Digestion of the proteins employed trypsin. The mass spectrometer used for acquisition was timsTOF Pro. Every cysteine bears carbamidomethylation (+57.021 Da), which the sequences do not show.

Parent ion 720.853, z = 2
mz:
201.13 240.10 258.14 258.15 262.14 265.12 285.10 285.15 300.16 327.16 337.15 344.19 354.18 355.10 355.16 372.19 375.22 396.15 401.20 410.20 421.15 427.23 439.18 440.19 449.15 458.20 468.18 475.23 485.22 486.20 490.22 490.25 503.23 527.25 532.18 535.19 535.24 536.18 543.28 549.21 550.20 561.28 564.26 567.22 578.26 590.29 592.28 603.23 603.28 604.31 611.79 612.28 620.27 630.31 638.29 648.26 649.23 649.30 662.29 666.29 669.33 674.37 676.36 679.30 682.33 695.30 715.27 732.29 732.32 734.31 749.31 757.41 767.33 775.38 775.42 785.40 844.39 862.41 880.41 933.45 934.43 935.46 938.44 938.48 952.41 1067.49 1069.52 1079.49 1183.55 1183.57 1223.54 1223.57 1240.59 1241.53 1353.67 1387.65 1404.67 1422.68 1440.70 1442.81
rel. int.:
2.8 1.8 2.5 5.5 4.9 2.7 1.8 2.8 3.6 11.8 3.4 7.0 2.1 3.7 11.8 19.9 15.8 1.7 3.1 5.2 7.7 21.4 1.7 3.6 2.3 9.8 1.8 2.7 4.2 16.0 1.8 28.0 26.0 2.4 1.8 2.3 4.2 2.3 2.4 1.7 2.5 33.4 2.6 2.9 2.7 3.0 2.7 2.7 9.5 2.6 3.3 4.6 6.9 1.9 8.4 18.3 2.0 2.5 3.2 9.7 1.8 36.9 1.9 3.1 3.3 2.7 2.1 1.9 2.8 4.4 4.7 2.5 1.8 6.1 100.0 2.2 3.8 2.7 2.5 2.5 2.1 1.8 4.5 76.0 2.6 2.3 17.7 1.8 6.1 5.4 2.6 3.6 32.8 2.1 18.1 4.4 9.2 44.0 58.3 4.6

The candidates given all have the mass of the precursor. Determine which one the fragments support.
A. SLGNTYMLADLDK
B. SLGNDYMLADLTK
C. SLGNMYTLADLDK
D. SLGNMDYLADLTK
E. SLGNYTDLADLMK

(C)
Series b and y, matched ions: 15 for A, 8 for B, 19 for C, 10 for D and 10 for E.

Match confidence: secure, 99%
Peak annotations: 201.13 b2, 258.15 b3, 262.14 y2, 265.12 internal YT, 344.19 a4, 354.18 b4-H2O, 355.16 b4-NH3, 372.19 b4, 375.22 y3, 396.15 internal MYT, 401.20 internal TLAD, 475.23 a5, 485.22 b5-H2O, 486.20 b5-NH3, 490.25 y4, 503.23 b5, 543.28 y5-H2O, 561.28 y5, 592.28 y10++, 611.79 y11-H2O++, 612.28 y11-NH3++, 638.29 a6, 666.29 b6, 674.37 y6, 757.41 y7-H2O, 767.33 b7, 775.42 y7, 862.41 b8-H2O, 880.41 b8, 933.45 b9-H2O, 934.43 b9-NH3, 938.48 y8, 1069.52 y9, 1183.57 y10, 1223.57 y11-NH3, 1240.59 y11, 1353.67 y12, 1440.70 prec